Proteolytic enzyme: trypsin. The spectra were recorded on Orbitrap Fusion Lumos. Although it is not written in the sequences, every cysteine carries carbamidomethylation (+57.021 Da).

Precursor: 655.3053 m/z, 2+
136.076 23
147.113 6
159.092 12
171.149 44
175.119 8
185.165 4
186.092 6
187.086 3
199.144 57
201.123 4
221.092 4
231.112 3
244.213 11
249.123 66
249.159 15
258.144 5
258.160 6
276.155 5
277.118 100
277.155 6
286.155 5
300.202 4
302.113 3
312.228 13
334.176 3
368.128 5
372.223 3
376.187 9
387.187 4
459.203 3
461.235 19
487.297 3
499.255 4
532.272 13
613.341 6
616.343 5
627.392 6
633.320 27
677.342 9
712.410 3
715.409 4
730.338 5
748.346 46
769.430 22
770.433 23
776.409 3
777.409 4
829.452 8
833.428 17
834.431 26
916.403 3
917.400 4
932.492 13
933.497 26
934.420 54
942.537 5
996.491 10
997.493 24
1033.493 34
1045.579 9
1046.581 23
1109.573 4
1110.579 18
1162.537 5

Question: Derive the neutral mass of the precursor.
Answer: First m/z − 1.00728, then × 2: 1308.596 Da.

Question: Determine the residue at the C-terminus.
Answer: Lysine (K).

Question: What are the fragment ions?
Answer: 147.113 -> y1 +K; 276.155 -> y2 +E; 461.235 -> y4 +GQ; 532.272 -> y5 +A; 633.320 -> y6 +T; 748.346 -> y7 +D; 934.420 -> y8 +W; 1033.493 -> y9 +V; 1162.537 -> y10 +E; 277.118 -> b2 +FE; 376.187 -> b3 +V; 258.144 -> y2-H2O; 387.187 -> y3-NH3; 730.338 -> y7-H2O; 917.400 -> y8-NH3; 459.203 -> y8-NH3++; 249.123 -> a2; 258.160 -> VW-CO internal; 286.155 -> VW internal; 302.113 -> WD internal; 159.092 -> W immonium

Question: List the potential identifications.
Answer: FEVWDTAGQEK
Est. probability: 0.99
Also possible: nothing close
Probable co-eluting peptide: VVLYGVNQM[+15.9949]LR (2+, m/z 654.36): 175.119 -> y1; 199.144 -> b2; 312.228 -> b3; 677.342 -> y5; 776.409 -> y6; 833.428 -> y7; 996.491 -> y8; 1109.573 -> y9